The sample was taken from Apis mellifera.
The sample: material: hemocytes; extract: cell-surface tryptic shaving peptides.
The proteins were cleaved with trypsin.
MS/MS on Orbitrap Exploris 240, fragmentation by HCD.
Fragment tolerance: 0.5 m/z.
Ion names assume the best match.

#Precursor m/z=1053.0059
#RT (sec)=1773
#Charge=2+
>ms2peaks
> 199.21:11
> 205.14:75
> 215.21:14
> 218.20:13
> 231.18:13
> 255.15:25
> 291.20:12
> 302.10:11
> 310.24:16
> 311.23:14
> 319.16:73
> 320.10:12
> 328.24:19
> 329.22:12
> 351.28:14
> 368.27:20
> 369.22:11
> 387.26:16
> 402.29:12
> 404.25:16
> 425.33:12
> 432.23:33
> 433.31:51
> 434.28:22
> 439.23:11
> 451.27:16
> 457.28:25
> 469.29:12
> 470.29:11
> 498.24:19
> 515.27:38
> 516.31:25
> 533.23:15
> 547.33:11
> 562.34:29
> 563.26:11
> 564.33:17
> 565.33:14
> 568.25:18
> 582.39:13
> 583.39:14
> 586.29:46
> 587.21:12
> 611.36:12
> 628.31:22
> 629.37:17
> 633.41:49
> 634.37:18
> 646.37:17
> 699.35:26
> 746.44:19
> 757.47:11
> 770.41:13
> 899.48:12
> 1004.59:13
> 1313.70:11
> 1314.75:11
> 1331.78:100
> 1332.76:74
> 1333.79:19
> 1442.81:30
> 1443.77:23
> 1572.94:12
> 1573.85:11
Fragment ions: {"b2": 205.14, "y2": 218.20, "a3": 291.20, "b3-NH3": 302.10, "b3": 319.16, "y3-H2O": 328.24, "a4": 404.25, "b4": 432.23, "y4": 433.31, "b5-H2O": 515.27, "b5": 533.23, "y5": 562.34, "y5 M+1": 563.26, "b6-H2O": 628.31, "y6": 633.41, "y6 M+1": 634.37, "b6": 646.37, "y7": 746.44, "b7-NH3": 757.47, "y9": 1004.59, "y12-H2O": 1313.70, "y12": 1331.78, "y12 M+1": 1332.76, "y14": 1572.94, "y14 M+1": 1573.85}
Proposed peptide: M(ox)GNLTLQPTEEEIAESQAK (prob. 99%)
Molecular formula: C87H145N23O35S | Monoisotopic mass: 2103.9994 Da | Bonds covered: 12 of 18 | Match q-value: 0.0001 | Source protein: STI1 domain-containing protein (LOC411171, A0A7M7IFD9) | Protein positions: 103-121 | Taxon: Apis mellifera | Order not fixed by the main ion series: M1-G2, P8-E10, S16-Q17, A18-K19